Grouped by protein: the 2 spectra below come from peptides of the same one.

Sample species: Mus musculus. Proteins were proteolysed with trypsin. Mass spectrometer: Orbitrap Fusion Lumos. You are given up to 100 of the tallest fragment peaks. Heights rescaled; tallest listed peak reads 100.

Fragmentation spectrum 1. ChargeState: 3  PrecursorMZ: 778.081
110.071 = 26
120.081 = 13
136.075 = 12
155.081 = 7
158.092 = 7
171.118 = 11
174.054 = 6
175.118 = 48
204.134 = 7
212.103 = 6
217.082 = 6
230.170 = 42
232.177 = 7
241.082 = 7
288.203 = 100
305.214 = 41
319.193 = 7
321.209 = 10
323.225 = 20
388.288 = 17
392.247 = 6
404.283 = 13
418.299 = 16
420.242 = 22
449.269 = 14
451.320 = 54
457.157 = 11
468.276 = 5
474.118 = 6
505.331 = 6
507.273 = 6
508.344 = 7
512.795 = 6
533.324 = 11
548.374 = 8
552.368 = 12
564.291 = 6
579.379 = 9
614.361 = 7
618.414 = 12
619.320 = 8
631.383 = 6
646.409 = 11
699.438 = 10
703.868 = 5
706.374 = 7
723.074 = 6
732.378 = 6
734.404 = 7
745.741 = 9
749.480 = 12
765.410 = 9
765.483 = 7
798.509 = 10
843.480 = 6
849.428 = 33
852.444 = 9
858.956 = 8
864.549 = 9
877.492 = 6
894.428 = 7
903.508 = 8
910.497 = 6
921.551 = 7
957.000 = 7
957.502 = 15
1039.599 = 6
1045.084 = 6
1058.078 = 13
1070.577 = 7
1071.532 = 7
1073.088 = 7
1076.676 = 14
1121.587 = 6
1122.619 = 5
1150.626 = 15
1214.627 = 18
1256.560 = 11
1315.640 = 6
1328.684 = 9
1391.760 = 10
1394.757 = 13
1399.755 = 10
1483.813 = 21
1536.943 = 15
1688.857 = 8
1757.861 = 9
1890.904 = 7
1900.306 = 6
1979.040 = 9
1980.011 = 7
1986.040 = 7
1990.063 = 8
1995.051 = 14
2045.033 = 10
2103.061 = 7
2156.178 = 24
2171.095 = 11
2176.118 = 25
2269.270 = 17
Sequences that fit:
#1 (tmtpro)-DSLNDYEDK(tmtpro)LQDLR - firm
Matched peaks:
- 288.203: y2
- 175.118: y1
- 305.214: tag ion
- 849.428: b5
- 420.242: b1
- 1483.813: y9
- 957.502: y13^2+ M+1
- 1076.676: y6
- 136.075: immonium Y
- 1256.560: b8
- 2045.033: b12
- 1688.857: b9
- 734.404: b4
- 158.092: y1-NH3
- 957.000: y13^2+
- 392.247: a1
- 507.273: b2

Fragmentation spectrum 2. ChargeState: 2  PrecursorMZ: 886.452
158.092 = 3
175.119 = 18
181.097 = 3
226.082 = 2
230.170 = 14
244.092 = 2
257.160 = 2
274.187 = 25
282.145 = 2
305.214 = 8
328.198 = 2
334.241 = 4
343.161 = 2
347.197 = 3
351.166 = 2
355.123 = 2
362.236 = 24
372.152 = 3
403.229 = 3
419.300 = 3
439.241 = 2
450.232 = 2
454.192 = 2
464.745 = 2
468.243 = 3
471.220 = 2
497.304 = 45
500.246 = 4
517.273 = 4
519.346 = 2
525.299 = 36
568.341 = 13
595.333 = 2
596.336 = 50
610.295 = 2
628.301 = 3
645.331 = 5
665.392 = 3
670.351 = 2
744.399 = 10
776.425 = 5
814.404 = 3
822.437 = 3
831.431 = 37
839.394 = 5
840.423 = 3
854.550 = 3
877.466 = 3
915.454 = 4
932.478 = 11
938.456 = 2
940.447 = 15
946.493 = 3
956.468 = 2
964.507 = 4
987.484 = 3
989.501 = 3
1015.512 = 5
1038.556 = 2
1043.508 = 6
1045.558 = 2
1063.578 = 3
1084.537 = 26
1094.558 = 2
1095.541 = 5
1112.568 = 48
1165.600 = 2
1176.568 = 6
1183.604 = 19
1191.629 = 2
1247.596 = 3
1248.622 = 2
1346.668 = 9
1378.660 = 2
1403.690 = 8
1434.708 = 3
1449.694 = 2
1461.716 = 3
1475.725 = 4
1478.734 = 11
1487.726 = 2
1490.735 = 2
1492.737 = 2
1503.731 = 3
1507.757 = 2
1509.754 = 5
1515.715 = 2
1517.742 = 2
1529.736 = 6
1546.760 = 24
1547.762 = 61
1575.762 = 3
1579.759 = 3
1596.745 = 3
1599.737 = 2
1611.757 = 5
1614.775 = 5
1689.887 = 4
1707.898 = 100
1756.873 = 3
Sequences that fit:
#1 (tmtpro)-GYAPM(ox)TSVQNEVR - firm
Matched peaks:
- 596.336: b3
- 1112.568: y10-CH4SO
- 497.304: a2
- 831.431: y7
- 525.299: b2
- 274.187: y2
- 362.236: b1
- 1183.604: y11-CH4SO
- 175.119: y1
- 568.341: a3
- 932.478: y8
- 744.399: y6
- 1346.668: y12-CH4SO
- 305.214: tag ion
- 1176.568: y10
- 645.331: y5
- 1015.512: y9-CH4SO
- 776.425: b5-CH4SO
- 517.273: y4
- 500.246: y4-NH3
- 334.241: a1
- 964.507: b7-CH4SO
- 915.454: y8-NH3
- 158.092: y1-NH3
- 1434.708: b11-CH4SO
- 372.152: int(QNE)
- 814.404: y7-NH3
- 628.301: y5-NH3
- 840.423: b5
- 1247.596: y11
- 403.229: y3
- 1579.759: b12-H2O
- 1063.578: b8-CH4SO
- 1191.629: b9-CH4SO
- 343.161: int(NEV)
- 257.160: y2-NH3
- 471.220: int(VQNE)

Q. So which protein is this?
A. Laminin subunit alpha-3 (Lama3, Q61789).